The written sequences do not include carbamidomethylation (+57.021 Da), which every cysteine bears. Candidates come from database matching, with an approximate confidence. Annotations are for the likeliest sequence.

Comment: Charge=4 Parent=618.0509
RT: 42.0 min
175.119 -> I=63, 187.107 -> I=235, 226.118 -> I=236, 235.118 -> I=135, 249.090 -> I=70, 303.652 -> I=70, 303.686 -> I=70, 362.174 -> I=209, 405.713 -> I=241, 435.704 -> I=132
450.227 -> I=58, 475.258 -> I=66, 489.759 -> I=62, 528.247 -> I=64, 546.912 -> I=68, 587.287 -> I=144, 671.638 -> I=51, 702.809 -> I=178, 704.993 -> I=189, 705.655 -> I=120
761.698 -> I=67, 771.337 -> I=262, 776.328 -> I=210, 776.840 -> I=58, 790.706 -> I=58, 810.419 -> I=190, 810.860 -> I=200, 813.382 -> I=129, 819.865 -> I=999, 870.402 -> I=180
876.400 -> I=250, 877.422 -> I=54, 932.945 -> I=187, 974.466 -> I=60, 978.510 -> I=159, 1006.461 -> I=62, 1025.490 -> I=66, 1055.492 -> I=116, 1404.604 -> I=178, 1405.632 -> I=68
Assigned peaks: y1 (175.119), b2 (187.107), b3-H2O (226.118), int PH (235.118), int TM(ox) (249.090), int LTM(ox) (362.174), y8++ (435.704), y4 (450.227), int LTM(ox)L (475.258), y10++ (528.247), y15+++ (546.912), y5 (587.287), y13++ (702.809), y19+++ (704.993), y21+++ (761.698), y14++ (771.337), y22+++ (790.706), y15-H2O++ (810.860), y7 (813.382), y15++ (819.865), y8 (870.402), y16++ (876.400), b17++ (877.422), y17++ (932.945), y18-CH4SO++ (974.466), y18++ (1006.461), y10 (1055.492), y13 (1404.604)
Candidate: VSGLTM(ox)LLPHGYEGQGPEHSSTR
Reliability: very high, 99%
Modifications: oxidation on M6
Formula: C105H165N31O36S
Calculated monoisotopic mass: 2468.1754 Da
Precursor mass error: -0.4 ppm
Explained intensity: 77%
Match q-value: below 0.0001
Neutral mass: 2468.174 Da
Order not shown by the fragments: G3-L4, G11-E13, G14-Q15, S20-T22

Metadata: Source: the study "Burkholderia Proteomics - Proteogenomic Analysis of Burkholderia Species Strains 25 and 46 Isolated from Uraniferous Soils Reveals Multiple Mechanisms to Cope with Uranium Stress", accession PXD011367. The sample was obtained from Burkholderia sp. H5.7(2011). The sample: strain: SRS-46; genome: SAMN08567954; material: cells; treatment: untreated (no uranium); dose: 0 µM uranium; time: 1 day; medium: 4 M medium with 0.04% yeast extract. Digestion protease: trypsin. The peptides were measured on Q Exactive.